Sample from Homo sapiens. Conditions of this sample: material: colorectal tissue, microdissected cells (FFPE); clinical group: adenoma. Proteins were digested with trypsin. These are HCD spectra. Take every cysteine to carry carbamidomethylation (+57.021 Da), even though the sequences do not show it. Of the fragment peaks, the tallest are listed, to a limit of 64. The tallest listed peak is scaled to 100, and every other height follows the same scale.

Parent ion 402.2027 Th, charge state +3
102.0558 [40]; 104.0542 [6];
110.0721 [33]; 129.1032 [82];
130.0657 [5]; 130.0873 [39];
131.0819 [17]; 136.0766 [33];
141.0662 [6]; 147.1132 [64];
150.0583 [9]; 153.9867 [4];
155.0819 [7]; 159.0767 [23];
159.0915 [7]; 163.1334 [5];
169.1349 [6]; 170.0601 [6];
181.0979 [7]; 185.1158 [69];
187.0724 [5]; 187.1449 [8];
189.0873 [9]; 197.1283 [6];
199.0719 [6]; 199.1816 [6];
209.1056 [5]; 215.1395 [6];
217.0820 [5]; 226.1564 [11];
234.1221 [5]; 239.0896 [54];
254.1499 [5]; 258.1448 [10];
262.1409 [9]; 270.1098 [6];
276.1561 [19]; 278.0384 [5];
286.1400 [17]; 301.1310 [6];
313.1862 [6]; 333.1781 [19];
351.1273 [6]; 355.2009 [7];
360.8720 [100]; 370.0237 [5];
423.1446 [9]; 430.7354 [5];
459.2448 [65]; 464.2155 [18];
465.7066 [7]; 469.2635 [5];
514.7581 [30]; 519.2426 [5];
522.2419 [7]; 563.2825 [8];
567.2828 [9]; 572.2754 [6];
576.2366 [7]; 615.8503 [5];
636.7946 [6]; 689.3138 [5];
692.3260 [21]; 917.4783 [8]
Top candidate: ASEPKEVMGEK (confident, 99%)
Calculated monoisotopic mass: 1203.5805 Da; Mass error: +4.8 ppm; Source protein: Mitochondrial inner membrane m-AAA protease component AFG3L2 (AFG3L2, Q9Y4W6); Position in protein: 86-96; Residues the ladder does not order: P4-K5
Fragment annotation: 129.1032 y1-H2O, 459.2448 y8++, 147.1132 y1, 102.0558 imm E, 130.0873 y1-NH3, 514.7581 y9-H2O++, 159.0767 b2, 692.3260 y6, 333.1781 y3, 276.1561 y2, 464.2155 y4, 131.0819 a2, 258.1448 y2-H2O, 567.2828 y10++, 917.4783 y8, 563.2825 y5, 355.2009 int EPK, 104.0542 imm M, 141.0662 b2-H2O, 270.1098 b3-H2O, 130.0657 y2-NH3++